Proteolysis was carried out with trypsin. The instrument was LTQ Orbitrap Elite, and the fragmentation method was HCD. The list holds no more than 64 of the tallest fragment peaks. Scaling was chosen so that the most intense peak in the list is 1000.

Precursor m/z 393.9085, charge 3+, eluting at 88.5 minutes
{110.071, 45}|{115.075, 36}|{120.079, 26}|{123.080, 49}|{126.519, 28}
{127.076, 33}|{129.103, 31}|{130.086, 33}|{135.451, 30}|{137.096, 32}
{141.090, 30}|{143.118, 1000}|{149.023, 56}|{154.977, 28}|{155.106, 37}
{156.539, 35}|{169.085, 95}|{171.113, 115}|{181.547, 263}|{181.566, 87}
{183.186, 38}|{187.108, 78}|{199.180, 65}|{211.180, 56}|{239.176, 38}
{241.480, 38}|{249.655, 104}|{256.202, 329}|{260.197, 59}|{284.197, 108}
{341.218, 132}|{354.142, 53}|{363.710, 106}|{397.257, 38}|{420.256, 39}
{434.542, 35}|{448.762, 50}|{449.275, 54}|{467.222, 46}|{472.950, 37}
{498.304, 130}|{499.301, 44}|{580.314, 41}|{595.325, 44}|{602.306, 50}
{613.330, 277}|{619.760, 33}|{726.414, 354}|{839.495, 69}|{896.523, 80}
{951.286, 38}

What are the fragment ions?
143.118 -> a1+, 726.414 -> y6+, 256.202 -> a2+, 613.330 -> y5+, 341.218 -> b3+, 498.304 -> y4+, 171.113 -> b1+, 284.197 -> b2+, 363.710 -> y6++, 249.655 -> y4++, 896.523 -> y8+, 839.495 -> y7+, 260.197 -> y2+, 354.142 -> int. DTH, 448.762 -> y8++, 467.222 -> int. LDTH, 110.071 -> imm. H, 595.325 -> y5-H2O+, 420.256 -> y7++, 397.257 -> y3+, 130.086 -> y1-NH3+, 129.103 -> y1-H2O+

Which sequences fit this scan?
- [Carbamidomethyl]-ILGLLDTHLK: 0.85

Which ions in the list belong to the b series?
b1, b2 and b3.

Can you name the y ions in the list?
y2, y3, y4, y5, y6, y7 and y8.